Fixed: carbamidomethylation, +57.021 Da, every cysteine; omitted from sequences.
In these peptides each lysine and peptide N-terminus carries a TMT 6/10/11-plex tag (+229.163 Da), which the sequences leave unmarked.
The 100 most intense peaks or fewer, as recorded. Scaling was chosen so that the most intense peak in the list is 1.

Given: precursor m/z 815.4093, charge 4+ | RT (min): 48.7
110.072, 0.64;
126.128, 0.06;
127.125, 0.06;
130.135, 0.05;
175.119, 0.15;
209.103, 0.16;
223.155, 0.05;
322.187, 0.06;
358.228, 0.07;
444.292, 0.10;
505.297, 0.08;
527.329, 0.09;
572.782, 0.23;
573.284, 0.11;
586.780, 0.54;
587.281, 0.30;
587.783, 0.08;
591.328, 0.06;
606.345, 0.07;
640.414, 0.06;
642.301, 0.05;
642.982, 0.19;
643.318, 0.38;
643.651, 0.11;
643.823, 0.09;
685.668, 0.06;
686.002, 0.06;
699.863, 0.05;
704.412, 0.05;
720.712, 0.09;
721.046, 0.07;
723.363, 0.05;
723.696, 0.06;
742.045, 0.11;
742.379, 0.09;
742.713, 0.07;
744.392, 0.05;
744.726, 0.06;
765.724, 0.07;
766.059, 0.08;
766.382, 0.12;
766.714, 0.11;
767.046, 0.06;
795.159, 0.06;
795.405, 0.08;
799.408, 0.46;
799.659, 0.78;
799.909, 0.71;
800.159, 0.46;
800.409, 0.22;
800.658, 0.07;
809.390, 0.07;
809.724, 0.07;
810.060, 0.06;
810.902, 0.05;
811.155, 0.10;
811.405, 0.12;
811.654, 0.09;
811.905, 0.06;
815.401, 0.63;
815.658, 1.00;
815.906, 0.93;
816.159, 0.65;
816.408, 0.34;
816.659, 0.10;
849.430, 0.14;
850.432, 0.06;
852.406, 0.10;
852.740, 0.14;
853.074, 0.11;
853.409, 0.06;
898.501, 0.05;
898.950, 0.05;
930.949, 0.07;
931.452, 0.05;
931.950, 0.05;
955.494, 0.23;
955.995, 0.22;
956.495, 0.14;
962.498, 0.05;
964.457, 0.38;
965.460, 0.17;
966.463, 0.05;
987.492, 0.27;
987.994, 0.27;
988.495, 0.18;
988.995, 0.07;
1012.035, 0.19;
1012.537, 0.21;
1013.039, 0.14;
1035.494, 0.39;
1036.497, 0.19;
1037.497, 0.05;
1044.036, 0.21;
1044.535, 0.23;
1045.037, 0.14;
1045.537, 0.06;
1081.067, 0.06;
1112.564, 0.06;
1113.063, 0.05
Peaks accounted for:
y1 +R: 175.12
y4 +GVI: 444.29
y5 +M(ox): 591.33
y6 +I: 704.41
y8 +EE: 962.50
y15++: 930.95
y16++ +L: 987.49
y17++ +I: 1044.04
y18++ +H: 1112.56
y18+++: 742.05
y19+++ +A: 765.72
b1 +Q: 358.23
b2 +F: 505.30
b3 +T: 606.35
b5 +QD: 849.43
b6 +D: 964.46
b7 +A: 1035.49
b8++ +H: 586.78
b9++ +I: 643.32
b10++ +L: 699.86
b14+++: 642.98
b15+++ +Q: 685.67
b16+++ +L: 723.36
b17+++ +E: 766.38
b18+++ +E: 809.39
b19+++ +E: 852.41
y5-CH4SO: 527.33
y6-CH4SO: 640.41
y8-CH4SO: 898.50
y15-CH4SO++: 898.95
y16-CH4SO++: 955.49
y17-CH4SO++: 1012.04
precursor-CH4SO++++: 799.41
precursor-H2O++++: 810.90
precursor-NH3++++: 811.16
int(AH): 209.10
int(AHI): 322.19
Imm-H: 110.07
tag reporter: 126.13
tag reporter: 127.13
tag reporter: 130.14
b8++ 13C: 587.28
b8++ 13C2: 587.78
b9++ 13C: 643.82
b15+++ 13C: 686.00
b16+++ 13C: 723.70
y18+++ 13C: 742.38
y18+++ 13C2: 742.71
y19+++ 13C: 766.06
b17+++ 13C: 766.71
b17+++ 13C2: 767.05
precursor-CH4SO++++ 13C: 799.66
precursor-CH4SO++++ 13C2: 799.91
precursor-CH4SO++++ 13C3: 800.16
b18+++ 13C: 809.72
b18+++ 13C2: 810.06
precursor-NH3++++ 13C: 811.41
precursor-NH3++++ 13C2: 811.65
precursor-NH3++++ 13C3: 811.91
b5 13C: 850.43
b19+++ 13C: 852.74
b19+++ 13C2: 853.07
b19+++ 13C3: 853.41
y15++ 13C: 931.45
y15++ 13C2: 931.95
y16-CH4SO++ 13C: 956.00
y16-CH4SO++ 13C2: 956.50
b6 13C: 965.46
b6 13C2: 966.46
y16++ 13C: 987.99
y16++ 13C2: 988.50
y16++ 13C3: 989.00
y17-CH4SO++ 13C: 1012.54
y17-CH4SO++ 13C2: 1013.04
b7 13C: 1036.50
b7 13C2: 1037.50
y17++ 13C: 1044.54
y17++ 13C2: 1045.04
y17++ 13C3: 1045.54
y18++ 13C: 1113.06
ID: QFTQDDAHILCRPDQLEEEIM(ox)GVIR [almost certain]
Mods: oxidation on M21 | Elemental formula: C136[13C]4H225N38[15N]O46S2 | Error: +2.1 ppm | Share of listed intensity explained: 71% | Bonds covered: 18 of 24 | From protein: Threonine--tRNA ligase (thrS, A0ABX6NJM7) | Measured neutral mass: 3257.608 Da

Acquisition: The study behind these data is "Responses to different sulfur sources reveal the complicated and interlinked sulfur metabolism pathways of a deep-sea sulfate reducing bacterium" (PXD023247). In terms of species, the sample is from Oceanidesulfovibrio marinus. Conditions of this sample: run type: fraction series; strain: CS1; material: cells. Protease for the digest: trypsin. MS instrument: Q Exactive Plus | fragmentation: HCD.